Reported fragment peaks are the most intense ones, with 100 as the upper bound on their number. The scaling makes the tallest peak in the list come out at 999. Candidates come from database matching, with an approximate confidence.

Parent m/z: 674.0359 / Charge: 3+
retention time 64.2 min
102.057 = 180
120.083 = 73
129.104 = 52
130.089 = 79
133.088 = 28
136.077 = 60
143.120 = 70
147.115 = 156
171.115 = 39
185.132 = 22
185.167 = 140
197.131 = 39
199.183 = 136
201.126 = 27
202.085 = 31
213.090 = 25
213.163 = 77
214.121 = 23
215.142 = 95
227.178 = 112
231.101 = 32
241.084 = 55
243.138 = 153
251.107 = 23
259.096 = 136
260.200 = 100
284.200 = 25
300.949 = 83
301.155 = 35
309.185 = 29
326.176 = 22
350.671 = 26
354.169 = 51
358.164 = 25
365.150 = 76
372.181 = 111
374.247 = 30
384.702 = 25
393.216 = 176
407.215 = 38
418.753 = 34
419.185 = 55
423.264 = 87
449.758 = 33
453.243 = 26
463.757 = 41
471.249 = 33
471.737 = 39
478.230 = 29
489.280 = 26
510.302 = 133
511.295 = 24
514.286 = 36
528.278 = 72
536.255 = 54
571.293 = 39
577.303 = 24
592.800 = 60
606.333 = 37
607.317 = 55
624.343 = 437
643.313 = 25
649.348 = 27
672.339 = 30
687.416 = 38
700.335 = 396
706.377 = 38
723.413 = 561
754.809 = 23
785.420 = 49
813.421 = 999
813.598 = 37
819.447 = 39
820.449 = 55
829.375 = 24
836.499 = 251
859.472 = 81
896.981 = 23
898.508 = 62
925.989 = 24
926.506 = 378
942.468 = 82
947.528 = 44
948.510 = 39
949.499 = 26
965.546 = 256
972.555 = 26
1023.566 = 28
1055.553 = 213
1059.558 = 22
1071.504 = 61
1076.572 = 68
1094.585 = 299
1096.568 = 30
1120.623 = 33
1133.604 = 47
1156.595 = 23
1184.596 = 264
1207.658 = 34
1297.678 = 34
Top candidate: GLERDEIIEELVNSYLK
P(correct): 99%
Modified residues: none
Explained intensity: 80%
Bond coverage: 13 of 16
Stretches of unproven order: G1-L2, E3-D5
Labelled peaks: [(102.057, "Imm-E"), (129.104, "y(1)-H2O"), (130.089, "y(1)-NH3"), (136.077, "Imm-Y"), (143.120, "a(2)"), (147.115, "y(1)"), (171.115, "b(2)"), (185.167, "int(LV-CO)"), (199.183, "int(II-CO)"), (202.085, "int(NS)"), (213.163, "int(LV)"), (214.121, "int(VN)"), (215.142, "int(LE-CO)"), (227.178, "int(II)"), (231.101, "int(EE-CO)"), (241.084, "int(EE-H2O)"), (243.138, "int(LE)"), (251.107, "int(SY)"), (259.096, "int(EE)"), (260.200, "y(2)"), (301.155, "int(VNS)"), (350.671, "b(6)^2+"), (354.169, "int(IEE-H2O)"), (358.164, "int(DEI)"), (365.150, "int(NSY)"), (372.181, "int(IEE)"), (407.215, "b(7)^2+"), (418.753, "y(7)^2+"), (423.264, "y(3)"), (463.757, "b(8)^2+"), (471.249, "int(DEII)"), (510.302, "y(4)"), (528.278, "b(9)^2+"), (571.293, "b(5)"), (592.800, "b(10)^2+"), (606.333, "y(5)-H2O"), (607.317, "y(5)-NH3"), (624.343, "y(5)"), (649.348, "b(11)^2+"), (672.339, "a(6)"), (700.335, "b(6)"), (723.413, "y(6)"), (785.420, "a(7)"), (813.421, "b(7)"), (836.499, "y(7)"), (898.508, "a(8)"), (926.506, "b(8)"), (947.528, "y(8)-H2O"), (948.510, "y(8)-NH3"), (965.546, "y(8)"), (1055.553, "b(9)"), (1076.572, "y(9)-H2O"), (1094.585, "y(9)"), (1156.595, "a(10)"), (1184.596, "b(10)"), (1297.678, "b(11)")]

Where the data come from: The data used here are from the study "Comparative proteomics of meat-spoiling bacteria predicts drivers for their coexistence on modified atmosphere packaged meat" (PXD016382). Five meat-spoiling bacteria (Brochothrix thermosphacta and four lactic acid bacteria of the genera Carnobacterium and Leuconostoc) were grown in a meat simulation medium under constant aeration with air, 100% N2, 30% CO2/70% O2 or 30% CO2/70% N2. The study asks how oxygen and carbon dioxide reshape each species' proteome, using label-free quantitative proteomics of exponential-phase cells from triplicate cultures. Conditions of this sample: material: bacterial cells; medium: meat simulation medium; time: exponential growth phase. Enzyme used for proteolysis: trypsin. The peptide ions were fragmented by HCD; the mass spectrometer was Q Exactive HF-X.